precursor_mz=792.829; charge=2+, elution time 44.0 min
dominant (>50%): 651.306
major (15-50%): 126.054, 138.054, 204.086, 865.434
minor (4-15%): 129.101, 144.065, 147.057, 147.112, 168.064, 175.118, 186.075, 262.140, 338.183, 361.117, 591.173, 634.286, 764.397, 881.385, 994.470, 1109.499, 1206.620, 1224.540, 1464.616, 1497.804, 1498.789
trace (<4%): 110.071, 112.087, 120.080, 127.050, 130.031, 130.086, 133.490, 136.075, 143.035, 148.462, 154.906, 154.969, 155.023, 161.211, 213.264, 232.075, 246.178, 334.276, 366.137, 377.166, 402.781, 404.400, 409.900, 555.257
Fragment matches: 175.12 [y1+ +R], 338.18 [y2+ +Y], 651.31 [y5+ +PSE], 764.40 [y6+ +I], 865.43 [y7+ +T], 994.47 [y8+ +E], 1109.50 [y9+ +D], 555.26 [y9++], 1224.54 [y10+ +D], 232.08 [b2+ +C(+71.04)G], 361.12 [b3+ +E], 591.17 [b5+ +DD], 634.29 [y5-NH3+], 147.06 [a1+], 112.09 [immonium R-NH3], 136.08 [immonium Y]
Best candidate: C(+71.04)GEDDETIPSEYR
Estimated probability: 0.70
Also possible: none in contention
Precursor neutral mass: 1583.643 Da

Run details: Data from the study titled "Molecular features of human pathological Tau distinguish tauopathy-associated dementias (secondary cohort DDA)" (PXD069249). This sample is of Homo sapiens origin. Pathological Tau was isolated from post-mortem brain tissue of people with different tauopathies to find disease-specific molecular features. This subset compares progressive supranuclear palsy, corticobasal degeneration and Pick's disease in one brain region (Brodmann area 39). Digestion enzyme: trypsin. The instrument was Q Exactive HF, and the fragmentation method was HCD.